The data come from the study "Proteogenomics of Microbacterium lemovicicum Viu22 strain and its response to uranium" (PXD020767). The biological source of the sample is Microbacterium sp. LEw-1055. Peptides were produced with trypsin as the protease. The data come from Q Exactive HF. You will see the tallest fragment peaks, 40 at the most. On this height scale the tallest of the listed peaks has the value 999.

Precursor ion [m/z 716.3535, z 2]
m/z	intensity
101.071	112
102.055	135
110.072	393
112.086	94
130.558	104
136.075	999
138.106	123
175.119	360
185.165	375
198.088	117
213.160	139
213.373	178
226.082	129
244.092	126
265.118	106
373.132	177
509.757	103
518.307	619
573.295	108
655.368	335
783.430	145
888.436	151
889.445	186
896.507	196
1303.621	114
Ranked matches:
- QDEYLQHPVFR (99%)
Calculated monoisotopic mass: 1430.6943 Da; Precursor error: -1.3 ppm; Intensity explained: 70%; Bond coverage: 8 of 10; Neutral mass: 1430.692 Da
Annotated peaks:
Y immonium	136.075
y4+	518.307
H immonium	110.072
y1+	175.119
y5+	655.368
y7+	896.507
b3+	373.132
y6+	783.430
E immonium	102.055
b2-H2O+	226.082
b2+	244.092
y10+	1303.621
a1+	101.071
R-NH3 immonium	112.086